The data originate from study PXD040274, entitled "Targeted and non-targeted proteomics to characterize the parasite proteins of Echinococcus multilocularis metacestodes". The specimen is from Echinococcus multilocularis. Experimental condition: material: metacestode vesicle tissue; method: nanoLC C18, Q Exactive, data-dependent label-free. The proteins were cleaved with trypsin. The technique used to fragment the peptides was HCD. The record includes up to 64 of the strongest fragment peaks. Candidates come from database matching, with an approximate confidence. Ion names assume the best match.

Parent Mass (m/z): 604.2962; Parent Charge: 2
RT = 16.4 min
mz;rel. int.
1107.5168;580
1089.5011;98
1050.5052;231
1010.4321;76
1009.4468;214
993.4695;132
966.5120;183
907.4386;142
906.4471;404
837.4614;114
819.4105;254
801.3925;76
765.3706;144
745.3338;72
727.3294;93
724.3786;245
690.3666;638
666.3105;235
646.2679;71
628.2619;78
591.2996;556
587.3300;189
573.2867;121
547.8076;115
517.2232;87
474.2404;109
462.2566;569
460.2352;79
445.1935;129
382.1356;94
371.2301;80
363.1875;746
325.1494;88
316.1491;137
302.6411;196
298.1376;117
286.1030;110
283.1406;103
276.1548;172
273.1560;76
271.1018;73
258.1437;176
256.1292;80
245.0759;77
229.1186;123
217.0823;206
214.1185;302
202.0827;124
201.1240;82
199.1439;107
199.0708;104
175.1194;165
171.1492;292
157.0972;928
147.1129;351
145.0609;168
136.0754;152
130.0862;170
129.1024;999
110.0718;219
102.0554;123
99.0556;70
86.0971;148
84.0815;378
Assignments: 147.1129 y(1) +K; 276.1548 y(2) +E; 363.1875 y(3) +S; 462.2566 y(4) +V; 591.2996 y(5) +E; 690.3666 y(6) +V; 819.4105 y(7) +E; 906.4471 y(8) +S; 993.4695 y(9) +S; 1050.5052 y(10) +G; 1107.5168 y(11) +G; 157.0972 b(2) +VG; 214.1185 b(3) +G; 517.2232 b(6) +SSE; 745.3338 b(8) +VE; 130.0862 y(1)-17; 258.1437 y(2)-18; 573.2867 y(5)-18; 801.3925 y(7)-18; 1089.5011 y(11)-18; 283.1406 b(4)-18; 727.3294 b(8)-18; 129.1024 a(2); 145.0609 internal GS; 199.0708 internal SE-18; 201.1240 internal EV-28; 202.0827 internal GGS; 217.0823 internal SE; 229.1186 internal EV; 298.1376 internal SEV-18; 316.1491 internal SEV; 445.1935 internal SEVE; 84.0815 immonium K-17; 102.0554 immonium E
Proposed sequence: VGGSSEVEVSEK with an M+1 precursor (probable, 90%)
Intensity explained: 70%; Bonds covered: 11 of 11; Precursor neutral mass: 1206.578 Da (M+1 peak)